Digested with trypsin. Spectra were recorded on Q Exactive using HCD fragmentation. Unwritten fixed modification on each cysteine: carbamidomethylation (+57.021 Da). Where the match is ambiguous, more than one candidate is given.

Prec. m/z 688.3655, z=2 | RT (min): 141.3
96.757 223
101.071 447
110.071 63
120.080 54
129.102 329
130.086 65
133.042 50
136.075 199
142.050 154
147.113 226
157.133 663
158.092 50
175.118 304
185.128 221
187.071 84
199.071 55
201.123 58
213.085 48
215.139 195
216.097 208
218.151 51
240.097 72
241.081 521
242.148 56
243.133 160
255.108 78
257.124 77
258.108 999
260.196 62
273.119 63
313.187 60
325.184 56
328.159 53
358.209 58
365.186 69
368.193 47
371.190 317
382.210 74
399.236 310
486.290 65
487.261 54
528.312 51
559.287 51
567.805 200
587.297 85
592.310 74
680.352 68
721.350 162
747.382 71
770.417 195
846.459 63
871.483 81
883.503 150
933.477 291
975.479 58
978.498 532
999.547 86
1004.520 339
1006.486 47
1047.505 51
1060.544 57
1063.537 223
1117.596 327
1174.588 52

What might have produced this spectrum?
AIQGATLENIM[Oxidation]AK
Confidence in the match: secure
Other candidates: none close

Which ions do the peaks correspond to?
m/z 101.071: immonium Q
m/z 129.102: y1-H2O
m/z 130.086: y1-NH3
m/z 147.113: y1
m/z 157.133: a2
m/z 185.128: b2
m/z 201.123: y2-NH3
m/z 218.151: y2
m/z 313.187: b3
m/z 365.186: y3
m/z 528.312: y5-CH4SO
m/z 587.297: y11-H2O(2+)
m/z 592.310: y5
m/z 721.350: y6
m/z 871.483: y8-CH4SO
m/z 999.547: y10-CH4SO
m/z 1063.537: y10
m/z 1174.588: y11-NH3

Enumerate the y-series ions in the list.
y1, y2, y3, y5, y6 and y10.

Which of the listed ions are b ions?
b2 and b3.